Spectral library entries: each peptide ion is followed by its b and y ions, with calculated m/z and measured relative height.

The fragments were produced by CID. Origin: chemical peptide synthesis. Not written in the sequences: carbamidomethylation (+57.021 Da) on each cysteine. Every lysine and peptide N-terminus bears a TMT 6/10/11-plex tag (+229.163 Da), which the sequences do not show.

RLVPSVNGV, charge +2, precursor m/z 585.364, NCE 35
m/z 175.108, Int. 0.01 [y2]
m/z 289.151, Int. 0.09 [y3]
m/z 348.242, Int. 0.05 [b4++]
m/z 386.271, Int. 0.11 [b1]
m/z 388.219, Int. 0.01 [y4]
m/z 391.758, Int. 0.19 [b5++]
m/z 441.292, Int. 0.29 [b6++]
m/z 475.251, Int. 0.04 [y5]
m/z 498.314, Int. 1.00 [b7++]
m/z 499.355, Int. 0.92 [b2]
m/z 526.824, Int. 0.91 [b8++]
m/z 572.304, Int. 0.63 [y6]
m/z 598.424, Int. 0.81 [b3]
m/z 671.372, Int. 0.07 [y7]
m/z 695.477, Int. 0.02 [b4]
m/z 782.509, Int. 0.15 [b5]
m/z 784.456, Int. 0.02 [y8]
m/z 881.577, Int. 0.45 [b6]
m/z 995.620, Int. 0.13 [b7]
m/z 1052.641, Int. 0.04 [b8]

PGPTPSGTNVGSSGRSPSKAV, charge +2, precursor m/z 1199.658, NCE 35
m/z 384.244, Int. 0.08 [b2]
m/z 546.381, Int. 0.11 [y3]
m/z 582.345, Int. 0.26 [b4]
m/z 680.891, Int. 0.13 [y12++]
m/z 730.466, Int. 0.37 [y5]
m/z 766.430, Int. 0.11 [b6]
m/z 791.413, Int. 0.37 [b15++]
m/z 817.498, Int. 0.32 [y6]
m/z 823.451, Int. 0.03 [b7]
m/z 834.929, Int. 0.08 [b16++]
m/z 883.455, Int. 0.08 [b17++]
m/z 908.989, Int. 0.37 [y17++]
m/z 924.499, Int. 0.11 [b8]
m/z 926.971, Int. 0.05 [b18++]
m/z 959.513, Int. 0.05 [y18++]
m/z 973.599, Int. 0.08 [y7]
m/z 1008.040, Int. 0.24 [y19++]
m/z 1030.621, Int. 0.16 [y8]
m/z 1038.542, Int. 0.16 [b9]
m/z 1105.600, Int. 1.00 [b19++]
m/z 1117.653, Int. 0.24 [y9]
m/z 1137.610, Int. 0.37 [b10]
m/z 1141.119, Int. 0.50 [b20++]
m/z 1261.706, Int. 0.45 [y11]
m/z 1281.664, Int. 0.16 [b12]
m/z 1360.775, Int. 0.13 [y12]
m/z 1368.696, Int. 0.11 [b13]
m/z 1425.717, Int. 0.03 [b14]
m/z 1474.818, Int. 0.13 [y13]
m/z 1575.865, Int. 0.13 [y14]
m/z 1581.818, Int. 0.26 [b15]
m/z 1632.887, Int. 0.24 [y15]
m/z 1668.850, Int. 0.13 [b16]
m/z 1719.919, Int. 0.11 [y16]
m/z 1816.971, Int. 0.61 [y17]
m/z 1852.935, Int. 0.05 [b18]

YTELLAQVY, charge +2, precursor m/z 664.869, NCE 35
m/z 281.150, Int. 0.44 [y2]
m/z 409.208, Int. 0.22 [y3]
m/z 480.245, Int. 0.17 [y4]
m/z 593.329, Int. 0.11 [y5]
m/z 623.324, Int. 0.06 [b3]
m/z 736.408, Int. 0.28 [b4]
m/z 849.492, Int. 0.89 [b5]
m/z 920.529, Int. 0.56 [b6]
m/z 1048.588, Int. 1.00 [b7]